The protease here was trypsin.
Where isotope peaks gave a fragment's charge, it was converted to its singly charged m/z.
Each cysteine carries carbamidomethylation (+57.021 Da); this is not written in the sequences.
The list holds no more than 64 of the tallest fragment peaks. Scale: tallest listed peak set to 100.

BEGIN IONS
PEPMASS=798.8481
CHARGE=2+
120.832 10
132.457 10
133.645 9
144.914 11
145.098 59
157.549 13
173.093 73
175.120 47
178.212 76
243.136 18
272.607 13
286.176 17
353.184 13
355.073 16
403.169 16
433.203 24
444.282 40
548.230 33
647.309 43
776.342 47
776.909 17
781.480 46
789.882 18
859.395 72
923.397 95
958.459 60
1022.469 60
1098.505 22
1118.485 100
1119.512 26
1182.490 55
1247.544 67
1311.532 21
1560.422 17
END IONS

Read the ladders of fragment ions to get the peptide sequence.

Charge 2+ and m/z 798.8481 put the neutral mass of the precursor at 1595.682 Da.

y ladder from the C-terminus, baseline water + proton = 19.018:
y1 175.120: +156.102 = R
y3 433.203: +258.083 = a gap consistent with E + E
y4 548.230: +115.027 = D
y5 647.309: +99.079 = V
y6 776.342: +129.033 = E
y 1182.490: +406.148 = a gap, not read here
y 1311.532: +129.042 = E
The whole peptide (MH+) lies 285.16 above the last y ion, matching possibly E + R, or V + W (order not shown)

Starting from a proton (1.007), the b series reads from the N-terminus:
b2 173.093: +172.086 = possibly A + T (order not shown)
b3 286.176: +113.083 = L/I

These steps get as far as [172.086 Da]LE[406.148 Da]EVD[258.083 Da]R, leaving the gaps open. Read L as L or I.

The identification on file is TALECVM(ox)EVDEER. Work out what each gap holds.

Gap 172.086 -> TA (172.085)
Gap 406.148 -> C(cam)VM(ox) (406.134)
Gap 258.083 -> EE (258.085)
Its calculated mass is 1595.681 Da, and the precursor gives 1595.682.

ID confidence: 99%
Fragment ions: 145.10 = a2, 173.09 = b2, 175.12 = y1, 286.18 = b3, 403.17 = int LEC, 433.20 = y3, 548.23 = y4, 647.31 = y5, 776.34 = y6, 1118.49 = y9-64, 1182.49 = y9, 1311.53 = y10